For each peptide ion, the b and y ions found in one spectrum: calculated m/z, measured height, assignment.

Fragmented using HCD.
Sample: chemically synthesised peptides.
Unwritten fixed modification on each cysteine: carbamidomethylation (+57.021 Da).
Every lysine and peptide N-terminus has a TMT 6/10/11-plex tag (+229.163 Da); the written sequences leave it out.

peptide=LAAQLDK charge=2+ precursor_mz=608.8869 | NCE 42
- 343.254 = 549 [b1]
- 376.276 = 999 [y1]
- 414.291 = 470 [b2]
- 485.328 = 330 [b3]
- 491.303 = 180 [y2]
- 604.387 = 150 [y3]
- 613.387 = 290 [b4]
- 726.471 = 60 [b5]
- 732.445 = 70 [y4]
- 803.482 = 80 [y5]
- 841.498 = 130 [b6]
- 874.520 = 110 [y6]

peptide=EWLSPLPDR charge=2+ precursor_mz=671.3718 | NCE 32
- 175.119 = 999 [y1]
- 290.146 = 20 [y2]
- 359.213 = 509 [b1]
- 387.199 = 170 [y3]
- 500.283 = 10 [y4]
- 545.292 = 340 [b2]
- 597.336 = 220 [y5]
- 658.376 = 400 [b3]
- 684.367 = 300 [y6]
- 745.408 = 559 [b4]
- 797.452 = 210 [y7]
- 842.461 = 40 [b5]
- 955.545 = 430 [b6]
- 983.531 = 410 [y8]
- 1167.625 = 360 [b8]

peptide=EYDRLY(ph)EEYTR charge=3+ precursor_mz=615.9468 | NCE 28
- 175.119 = 430 [y1]
- 276.167 = 120 [y2]
- 359.213 = 110 [b1]
- 397.206 = 609 [b4++]
- 439.230 = 230 [y3]
- 453.748 = 80 [b5++]
- 522.276 = 60 [b2]
- 527.218 = 70 [y7++]
- 568.273 = 180 [y4]
- 575.263 = 90 [b6++]
- 605.269 = 999 [y8++]
- 637.303 = 440 [b3]
- 639.784 = 260 [b7++]
- 704.305 = 380 [b8++]
- 744.314 = 110 [y10++]
- 785.837 = 260 [b9++]
- 836.361 = 170 [b10++]
- 1053.429 = 60 [y7]

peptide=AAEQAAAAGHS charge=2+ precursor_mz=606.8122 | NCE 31
- 243.109 = 589 [y2]
- 300.130 = 400 [y3]
- 301.207 = 50 [b1]
- 371.167 = 280 [y4]
- 372.244 = 50 [b2]
- 442.204 = 150 [y5]
- 501.287 = 100 [b3]
- 513.242 = 70 [y6]
- 554.291 = 669 [b10++]
- 629.346 = 130 [b4]
- 700.383 = 240 [b5]
- 771.420 = 410 [b6]
- 842.457 = 500 [b7]
- 913.494 = 569 [b8]
- 970.516 = 999 [b9]

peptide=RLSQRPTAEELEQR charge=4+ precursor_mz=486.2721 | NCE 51
- 175.119 = 999 [y1]
- 193.639 = 230 [b1++]
- 250.181 = 40 [b2++]
- 273.156 = 10 [y4++]
- 290.854 = 30 [b5+++]
- 293.697 = 120 [b3++]
- 303.178 = 979 [y2]
- 323.205 = 20 [b6+++]
- 356.887 = 50 [b7+++]
- 357.727 = 300 [b4++]
- 380.566 = 30 [b8+++]
- 386.271 = 120 [b1]
- 423.581 = 100 [b9+++]
- 432.220 = 380 [y3]
- 435.777 = 80 [b5++]
- 466.595 = 40 [b10+++]
- 484.304 = 30 [b6++]
- 499.355 = 10 [b2]
- 534.827 = 90 [b7++]
- 545.304 = 270 [y4]
- 586.387 = 110 [b3]
- 634.867 = 160 [b9++]
- 674.347 = 130 [y5]
- 699.389 = 70 [b10++]
- 714.446 = 250 [b4]
- 803.389 = 50 [y6]
- 874.427 = 50 [y7]
- 884.481 = 20 [b13++]
- 975.474 = 30 [y8]
- 1072.527 = 40 [y9]

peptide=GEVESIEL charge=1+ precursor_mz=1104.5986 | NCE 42
- 287.192 = 260 [b1]
- 416.234 = 999 [b2]
- 515.303 = 280 [b3]
- 644.345 = 420 [b4]
- 731.377 = 190 [b5]
- 844.461 = 10 [b6]

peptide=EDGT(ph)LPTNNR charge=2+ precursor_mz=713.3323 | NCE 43
- 175.119 = 779 [y1]
- 289.162 = 260 [y2]
- 359.213 = 470 [b1]
- 403.205 = 110 [y3]
- 474.240 = 999 [b2]
- 531.261 = 290 [b3]
- 601.305 = 759 [y5]
- 714.389 = 370 [y6]

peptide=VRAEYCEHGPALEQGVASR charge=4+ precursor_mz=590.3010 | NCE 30
- 175.119 = 90 [y1]
- 262.151 = 60 [y2]
- 333.188 = 190 [y3]
- 343.213 = 20 [b4++]
- 373.693 = 20 [y7++]
- 425.543 = 150 [b8+++]
- 432.257 = 100 [y4]
- 444.550 = 370 [b9+++]
- 476.901 = 240 [b10+++]
- 489.278 = 549 [y5]
- 500.580 = 999 [b11+++]
- 504.760 = 30 [b6++]
- 514.280 = 150 [y10++]
- 538.275 = 300 [b12+++]
- 542.791 = 100 [y11++]
- 569.282 = 250 [b7++]
- 581.289 = 639 [b13+++]
- 617.337 = 500 [y6]
- 623.975 = 200 [b14+++]
- 637.811 = 480 [b8++]
- 642.982 = 150 [b15+++]
- 666.322 = 629 [b9++]
- 699.684 = 30 [b17+++]
- 714.848 = 30 [b10++]
- 746.379 = 490 [y7]
- 750.367 = 200 [b11++]
- 806.909 = 140 [b12++]
- 859.463 = 240 [y8]
- 871.430 = 200 [b13++]
- 930.500 = 130 [y9]
- 963.970 = 50 [b15++]
- 1027.553 = 90 [y10]
- 1084.575 = 40 [y11]
- 1137.556 = 60 [b7]

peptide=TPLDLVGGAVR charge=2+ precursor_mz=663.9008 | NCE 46
- 175.119 = 859 [y1]
- 274.187 = 80 [y2]
- 331.218 = 599 [b1]
- 345.224 = 50 [y3]
- 402.246 = 90 [y4]
- 428.271 = 10 [b2]
- 459.267 = 220 [y5]
- 541.355 = 60 [b3]
- 558.336 = 140 [y6]
- 656.382 = 999 [b4]
- 671.420 = 949 [y7]
- 769.466 = 350 [b5]
- 786.447 = 170 [y8]
- 868.534 = 30 [b6]
- 899.531 = 100 [y9]
- 925.556 = 40 [b7]
- 982.577 = 70 [b8]
- 996.584 = 330 [y10]
- 1053.614 = 60 [b9]